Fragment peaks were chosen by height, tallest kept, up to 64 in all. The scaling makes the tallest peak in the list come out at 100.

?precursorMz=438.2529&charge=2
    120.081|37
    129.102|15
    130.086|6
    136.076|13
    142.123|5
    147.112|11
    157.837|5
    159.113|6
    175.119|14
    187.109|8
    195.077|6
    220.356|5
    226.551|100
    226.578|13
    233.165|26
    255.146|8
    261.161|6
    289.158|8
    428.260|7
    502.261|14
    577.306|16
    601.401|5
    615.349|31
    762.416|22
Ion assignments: y1 = 175.12, y4 = 502.26, y5 = 615.35, y6 = 762.42, b2 = 261.16, y2-17 = 255.15, a2 = 233.17, immonium F = 120.08
Proposed peptides:
1. IFLETPR, 95%
Molecular formula: C41H66N10O11
Precursor mass error: -0.0 ppm
Matched intensity: 41%
Cleavages seen: 4 of 6
Precursor neutral mass: 874.491 Da
Order taken from the database: E4-P6

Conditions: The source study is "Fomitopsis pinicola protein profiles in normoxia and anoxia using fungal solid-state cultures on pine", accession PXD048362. The biological material was derived from Fomitopsis pinicola. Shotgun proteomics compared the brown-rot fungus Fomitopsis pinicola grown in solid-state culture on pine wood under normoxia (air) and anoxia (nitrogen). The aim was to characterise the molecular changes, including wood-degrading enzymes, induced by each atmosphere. The proteins had been digested by trypsin. Data acquired on Orbitrap Exploris 480.